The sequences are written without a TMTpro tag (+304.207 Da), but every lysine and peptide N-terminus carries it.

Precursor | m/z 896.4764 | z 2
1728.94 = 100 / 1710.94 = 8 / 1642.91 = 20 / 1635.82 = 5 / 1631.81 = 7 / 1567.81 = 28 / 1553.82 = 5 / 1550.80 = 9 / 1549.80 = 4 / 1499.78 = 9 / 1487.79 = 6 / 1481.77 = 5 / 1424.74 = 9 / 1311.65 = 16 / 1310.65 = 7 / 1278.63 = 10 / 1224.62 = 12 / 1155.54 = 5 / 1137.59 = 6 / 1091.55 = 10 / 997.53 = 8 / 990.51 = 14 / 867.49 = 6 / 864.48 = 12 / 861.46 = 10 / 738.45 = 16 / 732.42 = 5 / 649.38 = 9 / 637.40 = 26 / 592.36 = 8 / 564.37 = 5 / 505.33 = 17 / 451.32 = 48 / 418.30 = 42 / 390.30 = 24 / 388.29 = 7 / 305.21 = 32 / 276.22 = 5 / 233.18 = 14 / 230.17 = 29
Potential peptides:
1. LSSGM(ox)EETWK, 0.99
PTMs: oxidation on M5 | Formula: C66[13C]14H128N14[15N]4O25S | Calculated mass: 1790.9370 Da | Precursor error: +0.7 ppm | Intensity explained: 48% | Bonds covered: 8 of 9 | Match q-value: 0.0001 | Species: Mus musculus | Observed mass: 1790.938 Da | Order not shown by the fragments: M5-E6
Peak identities:
305.21  whole tag
390.30  a1
418.30  b1
451.32  y1
505.33  b2
564.37  a3
592.36  b3
637.40  y2
649.38  b4
732.42  b5-CH4SO
738.45  y3
861.46  b6-CH4SO
864.48  precursor-CH4SO²⁺
867.49  y4
990.51  b7-CH4SO
1091.55  b8-CH4SO
1155.54  b8
1310.65  y9-CH4SO

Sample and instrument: Sample source (organism): Mus musculus. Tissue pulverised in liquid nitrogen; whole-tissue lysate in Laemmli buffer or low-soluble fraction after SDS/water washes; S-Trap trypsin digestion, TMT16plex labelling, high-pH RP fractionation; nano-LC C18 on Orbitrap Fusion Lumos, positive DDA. Sample conditions: strain: C57BL/6J; genotype: wild type; mixed in run: ages 6, 15, 24 and 30 months. Proteins were subjected to digestion with trypsin. Spectrometer: Orbitrap Fusion Lumos.